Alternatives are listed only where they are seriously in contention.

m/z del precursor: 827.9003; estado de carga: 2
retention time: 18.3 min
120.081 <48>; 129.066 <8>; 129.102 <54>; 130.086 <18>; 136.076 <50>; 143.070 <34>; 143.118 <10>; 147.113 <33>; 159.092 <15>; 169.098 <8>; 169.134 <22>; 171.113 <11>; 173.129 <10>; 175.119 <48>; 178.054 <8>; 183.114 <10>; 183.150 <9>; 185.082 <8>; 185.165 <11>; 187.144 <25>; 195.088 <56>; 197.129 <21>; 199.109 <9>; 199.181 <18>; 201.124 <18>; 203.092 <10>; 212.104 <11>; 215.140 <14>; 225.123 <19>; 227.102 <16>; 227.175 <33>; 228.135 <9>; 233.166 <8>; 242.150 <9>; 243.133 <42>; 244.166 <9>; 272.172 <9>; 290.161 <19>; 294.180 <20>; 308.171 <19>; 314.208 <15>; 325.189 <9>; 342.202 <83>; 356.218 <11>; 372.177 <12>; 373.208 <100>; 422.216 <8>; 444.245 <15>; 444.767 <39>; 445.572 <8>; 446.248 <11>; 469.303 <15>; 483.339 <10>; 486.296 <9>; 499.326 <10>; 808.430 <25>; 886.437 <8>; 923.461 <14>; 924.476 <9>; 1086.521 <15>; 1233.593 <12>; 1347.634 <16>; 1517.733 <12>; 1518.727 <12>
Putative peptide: HGINFYDASLGTFGR, probability 99%
Monoisotopic mass: 1653.7900 Da | Mass error: -2.4 ppm | Explained intensity: 27% | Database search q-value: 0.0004 | Source protein: Nucleolar pre-ribosomal-associated protein 1 (URB1, O60287) | Residues: 320-334 | Organism: Homo sapiens | Precursor neutral mass: 1653.786 Da | Residues whose order the peaks leave open: A8-G14
Assigned peaks: {"F immonium": 120.081, "Y immonium": 136.076, "y1": 175.119, "b2": 195.088, "b3-H2O": 290.161, "b3": 308.171, "b4": 422.216, "y8": 808.430, "y9": 923.461, "y10": 1086.521, "y11": 1233.593, "y12": 1347.634, "y14": 1517.733, "y14 iso1": 1518.727}

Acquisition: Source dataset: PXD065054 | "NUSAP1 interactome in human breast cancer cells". Sample species: Homo sapiens. Recorded for this sample: strain: MDA-MB-231; material: cell lysate; genotype: stable Flag-NUSAP1 expression; health: triple-negative breast cancer; treatment: MG132; dose: 10 µM; time: 6 h; extract: anti-Flag immunoprecipitation. Enzyme used for proteolysis: trypsin. Spectra were acquired by HCD fragmentation; the instrument was Q Exactive HF.